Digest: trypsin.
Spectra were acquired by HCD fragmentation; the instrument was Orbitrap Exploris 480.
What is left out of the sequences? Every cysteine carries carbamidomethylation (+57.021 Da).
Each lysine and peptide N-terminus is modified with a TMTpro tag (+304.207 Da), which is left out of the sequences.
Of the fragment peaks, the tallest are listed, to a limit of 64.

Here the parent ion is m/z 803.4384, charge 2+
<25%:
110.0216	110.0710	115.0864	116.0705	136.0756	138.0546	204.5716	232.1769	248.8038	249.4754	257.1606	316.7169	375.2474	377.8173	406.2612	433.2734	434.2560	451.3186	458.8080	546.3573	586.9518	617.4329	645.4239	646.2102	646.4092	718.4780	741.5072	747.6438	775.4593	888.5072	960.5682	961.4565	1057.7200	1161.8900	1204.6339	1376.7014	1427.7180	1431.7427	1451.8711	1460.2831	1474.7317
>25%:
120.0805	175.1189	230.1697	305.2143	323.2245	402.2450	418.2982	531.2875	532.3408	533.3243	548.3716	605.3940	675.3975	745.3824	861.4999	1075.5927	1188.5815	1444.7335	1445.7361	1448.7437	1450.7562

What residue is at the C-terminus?
Arginine, symbol R.

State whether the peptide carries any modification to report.
No modification to report.

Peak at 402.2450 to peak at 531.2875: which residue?
The spacing comes out at 129.0425. That corresponds to glutamate (E), residue mass 129.0426.

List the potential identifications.
LNISEVDEQVR - very high

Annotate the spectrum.
| m/z | ion |
|---|---|
| 175.1189 | y1+ |
| 257.1606 | y2-NH3+ |
| 305.2143 | intact tag |
| 402.2450 | y3+ |
| 418.2982 | b1+ |
| 531.2875 | y4+ |
| 532.3408 | b2+ |
| 617.4329 | a3+ |
| 645.4239 | b3+ |
| 745.3824 | y6+ |
| 861.4999 | b5+ |
| 960.5682 | b6+ |
| 961.4565 | y8+ |
| 1075.5927 | b7+ |
| 1188.5815 | y10+ |
| 1204.6339 | b8+ |

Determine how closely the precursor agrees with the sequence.
Calculation gives m/z 803.4420, hence an error of -4.5 ppm.

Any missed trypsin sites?
It has none.

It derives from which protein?
AMP deaminase 3 (AMPD3, Q01432), residues 8 to 18.

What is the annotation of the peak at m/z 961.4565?
m/z 961.4565 is assigned as y8+, that is, the last 8 residues (SEVDEQVR), charge 1+.